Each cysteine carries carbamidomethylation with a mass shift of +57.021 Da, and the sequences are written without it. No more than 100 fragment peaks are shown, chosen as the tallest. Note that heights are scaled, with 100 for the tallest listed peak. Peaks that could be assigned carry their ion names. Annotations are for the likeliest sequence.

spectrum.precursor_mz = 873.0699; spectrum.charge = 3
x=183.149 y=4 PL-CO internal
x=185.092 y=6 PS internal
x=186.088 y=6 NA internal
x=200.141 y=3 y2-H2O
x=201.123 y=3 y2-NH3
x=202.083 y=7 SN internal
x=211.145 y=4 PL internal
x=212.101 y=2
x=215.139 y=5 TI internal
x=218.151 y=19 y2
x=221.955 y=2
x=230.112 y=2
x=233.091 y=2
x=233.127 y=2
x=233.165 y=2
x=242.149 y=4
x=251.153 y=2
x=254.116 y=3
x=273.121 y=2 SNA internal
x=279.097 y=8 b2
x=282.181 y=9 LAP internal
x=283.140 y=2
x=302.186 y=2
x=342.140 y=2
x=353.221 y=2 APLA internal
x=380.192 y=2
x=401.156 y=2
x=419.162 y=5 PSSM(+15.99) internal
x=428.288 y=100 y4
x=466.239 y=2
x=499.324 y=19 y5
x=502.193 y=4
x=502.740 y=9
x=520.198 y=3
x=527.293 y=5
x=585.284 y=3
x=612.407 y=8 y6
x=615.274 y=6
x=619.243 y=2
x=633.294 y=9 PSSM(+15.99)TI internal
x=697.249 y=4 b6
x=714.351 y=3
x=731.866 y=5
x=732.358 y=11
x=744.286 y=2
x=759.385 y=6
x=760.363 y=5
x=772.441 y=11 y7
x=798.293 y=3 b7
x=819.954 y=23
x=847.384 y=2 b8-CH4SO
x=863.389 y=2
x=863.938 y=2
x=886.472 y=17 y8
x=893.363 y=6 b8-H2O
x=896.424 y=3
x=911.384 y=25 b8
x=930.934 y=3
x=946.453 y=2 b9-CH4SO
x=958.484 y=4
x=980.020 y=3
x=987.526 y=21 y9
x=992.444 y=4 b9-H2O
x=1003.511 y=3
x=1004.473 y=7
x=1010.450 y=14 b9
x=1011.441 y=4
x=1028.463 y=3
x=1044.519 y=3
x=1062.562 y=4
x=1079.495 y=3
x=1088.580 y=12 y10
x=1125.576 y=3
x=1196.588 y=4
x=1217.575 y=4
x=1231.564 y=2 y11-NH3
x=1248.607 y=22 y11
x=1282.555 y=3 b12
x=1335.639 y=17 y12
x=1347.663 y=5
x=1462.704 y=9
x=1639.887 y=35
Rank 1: YDPSSM(+15.99)TIVSNASCTTNCLAPLAK
P(correct): 99%
Lower-ranked matches: none
Monoisotopic mass: 2616.1870 Da; Error: +0.3 ppm; Matched intensity: 63%; Bond coverage: 15 of 23; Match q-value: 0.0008; Protein match: Glyceraldehyde-3-phosphate dehydrogenase 2 (gapdh-2, Q5MJ86); Residues whose order the peaks leave open: Y1-D2, P3-M6, S10-A12, P21-L22, A23-K24

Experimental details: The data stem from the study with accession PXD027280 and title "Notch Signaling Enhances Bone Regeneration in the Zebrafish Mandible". The sample under study is from Danio rerio. Sample details: material: regenerating mandible tissue. The proteins had been digested by trypsin. Recorded on Q Exactive HF. Fragments with a clear isotope pattern were recalculated as singly charged ions.